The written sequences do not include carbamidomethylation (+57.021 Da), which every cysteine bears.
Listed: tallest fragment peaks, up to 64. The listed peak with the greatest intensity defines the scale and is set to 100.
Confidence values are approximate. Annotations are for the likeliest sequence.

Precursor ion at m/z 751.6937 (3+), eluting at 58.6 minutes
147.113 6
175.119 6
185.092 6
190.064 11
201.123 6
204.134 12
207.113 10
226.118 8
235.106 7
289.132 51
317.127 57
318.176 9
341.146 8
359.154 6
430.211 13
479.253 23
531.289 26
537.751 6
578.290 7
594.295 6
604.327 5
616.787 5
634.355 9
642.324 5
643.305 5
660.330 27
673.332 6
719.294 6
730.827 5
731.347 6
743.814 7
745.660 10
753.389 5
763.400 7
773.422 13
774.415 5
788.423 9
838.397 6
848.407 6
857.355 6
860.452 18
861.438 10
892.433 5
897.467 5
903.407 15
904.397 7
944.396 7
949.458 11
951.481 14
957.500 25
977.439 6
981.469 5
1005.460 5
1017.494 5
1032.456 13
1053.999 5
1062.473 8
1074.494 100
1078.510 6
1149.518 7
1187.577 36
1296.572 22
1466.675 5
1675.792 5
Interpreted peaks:
- 147.113: y1
- 204.134: y2
- 207.113: a2
- 235.106: b2
- 318.176: y3
- 479.253: y10^2+
- 531.289: y6
- 578.290: b6
- 642.324: y7-18
- 643.305: y7-17
- 660.330: y7
- 773.422: y8
- 788.423: b8
- 838.397: y16^2+
- 860.452: y9
- 951.481: b9
- 957.500: y10
- 981.469: y19^2+
- 1053.999: b21^2+
- 1187.577: y12
- 1296.572: b12
- 1675.792: y16
What it could be: {"FSGSAKPIYDDDPSLEGGVNGK": 0.99}
Theoretical neutral mass: 2252.0597 Da
Cleavages seen: 14 of 21
Precursor neutral mass: 2252.059 Da

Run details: The sample is from Homo sapiens. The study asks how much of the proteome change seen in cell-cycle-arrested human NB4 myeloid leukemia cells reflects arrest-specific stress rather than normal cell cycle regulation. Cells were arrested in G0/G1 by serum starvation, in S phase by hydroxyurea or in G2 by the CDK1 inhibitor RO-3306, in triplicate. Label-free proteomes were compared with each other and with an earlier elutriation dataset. Conditions of this sample: strain: NB4; material: cells; medium: RPMI-1640; method: label-free nanoLC-MS/MS, Q Exactive, Top10 HCD. Fragmentation = HCD.